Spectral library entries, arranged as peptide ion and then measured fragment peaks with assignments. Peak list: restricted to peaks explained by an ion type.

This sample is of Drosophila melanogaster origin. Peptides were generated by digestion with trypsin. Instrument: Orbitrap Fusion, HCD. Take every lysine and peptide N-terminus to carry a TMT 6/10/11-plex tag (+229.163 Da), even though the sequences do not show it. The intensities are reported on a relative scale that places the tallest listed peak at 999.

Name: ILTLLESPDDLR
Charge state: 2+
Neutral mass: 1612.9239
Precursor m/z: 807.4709
#1 288.202 | 999 y2
#2 230.170 | 568 intact tag
#3 343.254 | 359 b1
#4 557.385 | 267 b3
#5 315.259 | 244 a1
#6 456.338 | 235 b2
#7 670.469 | 233 b4
#8 175.119 | 202 y1
#9 912.596 | 199 b6
#10 783.553 | 195 b5
#11 1271.682 | 187 y11
#12 702.341 | 186 y6
#13 403.229 | 176 y3
#14 1158.598 | 139 y10
#15 999.628 | 101 b7
#16 328.113 | 92 internal PDD
#17 944.467 | 88 y8
#18 1326.734 | 87 b10
#19 1057.551 | 77 y9
#20 652.458 | 68 b4-H2O
#21 831.384 | 60 y7
#22 598.282 | 56 y5-NH3
#23 615.309 | 52 y5
#24 271.176 | 50 y2-NH3
#25 539.375 | 45 b3-H2O
#26 415.145 | 41 internal SPDD
#27 158.092 | 35 y1-NH3
#28 428.343 | 35 a2
#29 642.475 | 34 a4
#30 1211.706 | 28 b9
#31 685.313 | 27 y6-NH3
#32 884.601 | 26 a6
#33 798.463 | 25 prec-H2O^2
#34 215.139 | 24 internal LT
#35 441.197 | 22 internal PDDL
#36 243.134 | 22 internal LE
#37 213.087 | 21 internal PD
#38 981.618 | 20 b7-H2O
#39 529.390 | 20 a3
#40 755.559 | 19 a5
#41 386.203 | 19 y3-NH3
Estimated confidence: very high